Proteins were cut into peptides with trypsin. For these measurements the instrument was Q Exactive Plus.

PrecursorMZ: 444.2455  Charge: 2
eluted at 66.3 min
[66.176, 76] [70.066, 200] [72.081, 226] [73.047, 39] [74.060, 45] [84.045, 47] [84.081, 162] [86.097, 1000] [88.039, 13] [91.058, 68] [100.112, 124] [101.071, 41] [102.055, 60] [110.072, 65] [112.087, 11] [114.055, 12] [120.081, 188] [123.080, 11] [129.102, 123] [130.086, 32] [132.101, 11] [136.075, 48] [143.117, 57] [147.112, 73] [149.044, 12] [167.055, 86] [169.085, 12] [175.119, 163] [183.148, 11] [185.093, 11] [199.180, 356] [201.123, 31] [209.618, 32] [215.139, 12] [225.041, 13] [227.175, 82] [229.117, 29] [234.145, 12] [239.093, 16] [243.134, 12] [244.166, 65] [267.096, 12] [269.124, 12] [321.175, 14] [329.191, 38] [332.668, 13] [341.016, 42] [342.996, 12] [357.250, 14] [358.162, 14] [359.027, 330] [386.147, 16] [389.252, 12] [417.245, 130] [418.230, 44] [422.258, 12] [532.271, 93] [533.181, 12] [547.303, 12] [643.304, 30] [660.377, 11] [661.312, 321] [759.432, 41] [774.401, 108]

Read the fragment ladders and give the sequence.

For precursor m/z 444.2455 and charge 2+: neutral mass 886.476 Da.

Reading the y ions from the C-terminus, with water plus a proton (19.018) as the start:
y1 175.119: +156.101 = R
y3 417.245: +242.126 = a gap consistent with E + L/I, or K + N
y4 532.271: +115.026 = D
y5 661.312: +129.041 = E
y6 774.401: +113.089 = L/I
Remainder from the last y ion to MH+: 113.08 = L/I

Sequence with mass gaps: LLED(242.126 Da)R. L stands for leucine or isoleucine, which have the same mass.

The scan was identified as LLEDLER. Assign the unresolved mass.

LE accounts for the 242.126 gap (calc. 242.127).
Whole peptide: calculated 886.476 Da, measured 886.476.

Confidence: 0.95
Peak assignments: 175.12 (y1 +R) | 417.25 (y3 +LE) | 532.27 (y4 +D) | 661.31 (y5 +E) | 774.40 (y6 +L) | 227.18 (b2 +LL) | 643.30 (y5-H2O) | 199.18 (a2) | 201.12 (int DL-CO) | 215.14 (int LE-CO) | 229.12 (int DL) | 243.13 (int LE) | 358.16 (int LED) | 84.05 (immonium E-H2O) | 86.10 (immonium L/I) | 88.04 (immonium D) | 102.06 (immonium E) | 112.09 (immonium R-NH3)